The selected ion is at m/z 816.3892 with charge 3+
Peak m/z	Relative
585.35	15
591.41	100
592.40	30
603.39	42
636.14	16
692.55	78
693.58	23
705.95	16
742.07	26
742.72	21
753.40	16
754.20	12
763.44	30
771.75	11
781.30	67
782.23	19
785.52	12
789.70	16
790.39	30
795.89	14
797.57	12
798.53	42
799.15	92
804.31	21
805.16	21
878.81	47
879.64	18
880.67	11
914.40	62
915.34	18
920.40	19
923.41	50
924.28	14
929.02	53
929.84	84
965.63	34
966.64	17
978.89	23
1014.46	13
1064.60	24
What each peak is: b6-H2O (585.35), y5 (591.41), y5 isotope (592.40), b6 (603.39), b12^2+ (636.14), b13^2+ or y6 (692.55), b14^2+ (742.07), y7 (763.44), b15^2+ (785.52), b17^2+ (878.81), y17^2+ (923.41), b18^2+ (929.02), y9 (965.63), y9 isotope (966.64), y10 (1064.60)
Suggested sequence: ATTEAEPEVDNLLVSDATPDGFR (fairly confident)
Formula: C104H163N27O41 | Calculated mass: 2446.1500 Da | Cleavages seen: 8 of 22 | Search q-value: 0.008 | Species: Homo sapiens | Specificity: one end was not made by the enzyme

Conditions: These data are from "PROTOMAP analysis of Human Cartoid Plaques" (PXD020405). Taxonomy: Homo sapiens. Conditions of this sample: material: carotid atherosclerotic plaque tissue; clinical group: carotid atherosclerosis; method: SDS-PAGE in-gel tryptic digest, label-free LC-MS/MS; fraction: gel band 1. Digestion of the proteins employed trypsin. Fragment ions were generated by CID. The fragment scans are low resolution (about ±0.5 m/z).